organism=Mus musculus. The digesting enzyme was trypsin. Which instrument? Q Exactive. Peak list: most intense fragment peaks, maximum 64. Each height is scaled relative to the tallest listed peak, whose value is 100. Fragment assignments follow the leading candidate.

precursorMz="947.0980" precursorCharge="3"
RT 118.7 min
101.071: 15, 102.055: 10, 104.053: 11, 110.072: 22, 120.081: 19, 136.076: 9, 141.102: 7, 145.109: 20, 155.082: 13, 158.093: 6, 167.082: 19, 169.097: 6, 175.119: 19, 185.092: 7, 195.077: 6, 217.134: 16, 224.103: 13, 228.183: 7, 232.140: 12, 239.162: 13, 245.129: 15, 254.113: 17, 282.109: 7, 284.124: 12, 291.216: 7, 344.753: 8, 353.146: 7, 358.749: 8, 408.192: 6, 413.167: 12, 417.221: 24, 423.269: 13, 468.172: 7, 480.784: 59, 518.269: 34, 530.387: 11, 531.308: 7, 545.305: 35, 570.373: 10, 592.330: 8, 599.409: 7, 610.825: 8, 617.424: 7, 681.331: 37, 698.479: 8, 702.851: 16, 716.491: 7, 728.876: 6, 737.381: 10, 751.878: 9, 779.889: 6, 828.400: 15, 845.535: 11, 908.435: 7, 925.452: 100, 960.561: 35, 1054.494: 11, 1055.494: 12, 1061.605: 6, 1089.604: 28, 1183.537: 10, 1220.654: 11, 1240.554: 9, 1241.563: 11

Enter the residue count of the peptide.
Peptide length = 22 residues.

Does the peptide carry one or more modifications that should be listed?
Affirmative: an iTRAQ 4-plex tag on the N-terminus, an iTRAQ 4-plex tag on K2 and phosphorylation on S10.

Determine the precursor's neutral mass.
A neutral mass of 2838.272 Da follows from (m/z − 1.00728) × 3.

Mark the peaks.
175.119 y1 +R | 232.140 y2 +G | 417.221 y4 +GQ | 518.269 y5 +T | 681.331 y6 +Y | 828.400 y7 +F | 925.452 y8 +P | 1054.494 y9 +E | 1183.537 y10 +E | 1240.554 y11 +G | 530.387 b2 +(+144.10)-LK(+144.10) | 617.424 b3 +S | 716.491 b4 +V | 358.749 b4 2+ | 845.535 b5 +E | 423.269 b5 2+ | 960.561 b6 +D | 480.784 b6 2+ | 1089.604 b7 +E | 545.305 b7 2+ | 1220.654 b8 +M | 610.825 b8 2+ | 158.093 y1-NH3 | 599.409 b3-H2O | 698.479 b4-H2O | 702.851 b10-H3PO4 2+ | 779.889 b12-H3PO4 2+ | 1061.605 a7 | 155.082 internal PG | 217.134 internal PF-CO | 245.129 internal PF | 284.124 internal PGE | 408.192 internal PFY | 413.167 internal PGEE | 101.071 imm. Q | 102.055 imm. E | 104.053 imm. M | 120.081 imm. F | 136.076 imm. Y | 145.109 tag ion | 1055.494 y9 M+1 | 1241.563 y11 M+1

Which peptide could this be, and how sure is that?
(+144.10)-LK(+144.10)SVEDEMDS(+79.97)PGEEPFYTGQGR
Estimated confidence: 0.99

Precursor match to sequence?
Theoretical m/z 947.0960; mass error +2.1 ppm.